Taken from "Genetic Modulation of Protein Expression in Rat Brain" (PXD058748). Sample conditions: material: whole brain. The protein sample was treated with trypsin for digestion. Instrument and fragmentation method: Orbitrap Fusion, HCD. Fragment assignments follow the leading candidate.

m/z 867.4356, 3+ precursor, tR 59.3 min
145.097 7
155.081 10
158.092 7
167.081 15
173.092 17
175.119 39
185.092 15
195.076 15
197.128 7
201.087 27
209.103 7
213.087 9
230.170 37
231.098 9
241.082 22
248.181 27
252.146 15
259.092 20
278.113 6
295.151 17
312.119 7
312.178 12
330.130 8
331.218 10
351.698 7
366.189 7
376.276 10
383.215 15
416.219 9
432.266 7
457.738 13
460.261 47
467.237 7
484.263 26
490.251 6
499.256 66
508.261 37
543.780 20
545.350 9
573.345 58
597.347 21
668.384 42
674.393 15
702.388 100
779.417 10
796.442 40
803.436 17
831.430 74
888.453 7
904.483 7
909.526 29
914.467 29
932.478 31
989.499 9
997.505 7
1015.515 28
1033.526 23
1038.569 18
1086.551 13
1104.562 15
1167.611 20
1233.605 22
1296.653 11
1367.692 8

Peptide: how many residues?
21 residues.

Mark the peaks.
y1 +R at 175.119, y2 +H at 312.178, y3 +A at 383.215, y4 +T at 484.263, y5 +L at 597.347, y6 +A at 668.384, y7 +Q at 796.442, y8 +I at 909.526, y9 +E at 1038.569, y10 +E at 1167.611, y11 +E at 1296.653, y12 +A at 1367.692, b1 +[+229.1629]-T at 331.218, b2 +E at 460.261, b3 +L at 573.345, b4 +E at 702.388, b5 +E at 831.430, b6 +T at 932.478, b7 +T at 1033.526, b8 +A at 1104.562, b9 +E at 1233.605, y1-NH3 at 158.092, y2-NH3 at 295.151, y3-NH3 at 366.189, y4-NH3 at 467.237, y7-NH3 at 779.417, b6-H2O at 914.467, b7-H2O at 1015.515, b8-H2O at 1086.551, a2 at 432.266, a3 at 545.350, a4 at 674.393, a5 at 803.436, a6 at 904.483, internal TA-CO at 145.097, internal TA-H2O at 155.081, internal TA at 173.092, internal AE at 201.087, internal AH at 209.103, internal ET-H2O at 213.087, internal ET at 231.098, internal EE-H2O at 241.082, internal EE at 259.092, internal EAE-H2O at 312.119, internal EAE at 330.130, tag ion at 230.170

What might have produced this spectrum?
[+229.1629]-TELEETTAEAEEEIQALTAHR - 99%

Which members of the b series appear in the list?
b1, b2, b3, b4, b5, b6, b7, b8 and b9.